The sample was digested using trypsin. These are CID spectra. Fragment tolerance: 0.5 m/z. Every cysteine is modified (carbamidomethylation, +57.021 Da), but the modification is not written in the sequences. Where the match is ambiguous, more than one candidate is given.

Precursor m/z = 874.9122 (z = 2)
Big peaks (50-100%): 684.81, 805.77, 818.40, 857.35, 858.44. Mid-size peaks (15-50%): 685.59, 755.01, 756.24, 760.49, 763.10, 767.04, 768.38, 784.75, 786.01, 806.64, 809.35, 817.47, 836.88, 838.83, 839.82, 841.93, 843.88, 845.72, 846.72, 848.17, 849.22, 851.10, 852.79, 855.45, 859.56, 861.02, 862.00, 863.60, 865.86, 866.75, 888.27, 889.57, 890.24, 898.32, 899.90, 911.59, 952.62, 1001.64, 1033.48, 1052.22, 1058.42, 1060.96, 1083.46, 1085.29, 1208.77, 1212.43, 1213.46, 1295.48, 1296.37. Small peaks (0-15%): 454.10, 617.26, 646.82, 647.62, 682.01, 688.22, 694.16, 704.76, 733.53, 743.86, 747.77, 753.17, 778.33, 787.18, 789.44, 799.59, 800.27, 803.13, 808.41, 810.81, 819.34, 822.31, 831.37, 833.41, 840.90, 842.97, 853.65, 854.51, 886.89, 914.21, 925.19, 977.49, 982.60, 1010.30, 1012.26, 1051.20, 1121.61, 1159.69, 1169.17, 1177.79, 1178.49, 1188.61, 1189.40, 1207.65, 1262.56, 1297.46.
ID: GGPELDEYAEAEELVK (60%); alternatively something unlisted (40%)
Interpreted peaks: 617.26 y(5) | 688.22 y(6) +A | 817.47 y(7) +E | 888.27 y(8) +A | 1051.20 y(9) +Y | 1295.48 y(11) +DE | 454.10 b(5) | 861.02 b(8) +DEY | 914.21 b(9)-H2O | 865.86 prec-H2O 2+ | 862.00 b(8) M+1